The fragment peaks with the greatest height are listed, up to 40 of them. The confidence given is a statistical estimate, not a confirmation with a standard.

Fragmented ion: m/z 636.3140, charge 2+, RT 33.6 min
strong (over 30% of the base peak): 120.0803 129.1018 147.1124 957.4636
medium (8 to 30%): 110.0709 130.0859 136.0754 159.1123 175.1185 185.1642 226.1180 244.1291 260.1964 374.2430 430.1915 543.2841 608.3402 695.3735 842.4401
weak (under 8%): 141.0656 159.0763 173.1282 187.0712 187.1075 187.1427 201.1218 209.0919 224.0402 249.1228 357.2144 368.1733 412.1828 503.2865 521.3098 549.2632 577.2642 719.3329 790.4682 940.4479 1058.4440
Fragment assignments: 147.11 -> y1 | 260.20 -> y2 | 374.24 -> y3 | 521.31 -> y4 | 608.34 -> y5 | 695.37 -> y6 | 842.44 -> y7 | 957.46 -> y8 | 543.28 -> y9++ | 187.07 -> b2 | 430.19 -> b4 | 577.26 -> b5 | 129.10 -> y1-H2O | 130.09 -> y1-NH3 | 357.21 -> y3-NH3 | 940.45 -> y8-NH3 | 412.18 -> b4-H2O | 159.08 -> a2 | 549.26 -> a5 | 244.13 -> internal-DK | 120.08 -> F immonium
Shortlist: {"ADKDFSSFNLK": 0.99}
Molecular formula: C57H86N14O19
Calculated monoisotopic mass: 1270.6194 Da
Error: -4.7 ppm
Matched intensity: 71%
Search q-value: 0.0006

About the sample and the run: Protein cleavage by trypsin. The instrument in this experiment was Orbitrap Exploris 480; ions were fragmented by HCD.